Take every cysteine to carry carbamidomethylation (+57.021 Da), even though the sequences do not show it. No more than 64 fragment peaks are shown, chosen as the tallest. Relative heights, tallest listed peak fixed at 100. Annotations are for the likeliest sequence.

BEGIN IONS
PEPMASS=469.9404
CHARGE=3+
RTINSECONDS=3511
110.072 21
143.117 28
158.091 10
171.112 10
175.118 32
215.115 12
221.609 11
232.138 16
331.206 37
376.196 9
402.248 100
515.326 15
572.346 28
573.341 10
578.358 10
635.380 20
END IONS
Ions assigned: 175.118: y1, 232.138: y2, 331.206: y3, 402.248: y4, 515.326: y5, 572.346: y6, 578.358: b5, 158.091: y1-NH3, 215.115: y2-NH3, 143.117: GL-CO internal, 171.112: GL internal, 110.072: imm. H
Call: LLHTLNGSGLAVGR
Assignment confidence: 99%
Modifications: none | Matched intensity: 86% | Organism: Streptococcus pneumoniae | Measured neutral mass: 1406.799 Da | Order taken from the database: L1-L5, N6-S8

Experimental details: Species listed for the study: Streptococcus pneumoniae TIGR4 and Streptococcus pneumoniae D39. Recorded for this sample: strain: TIGR4; genotype: wild type; material: cell lysate; extract: size-exclusion fractions 4-5, >10 kDa, SDS-PAGE band. The proteins had been digested by trypsin. Spectra from Q Exactive HF.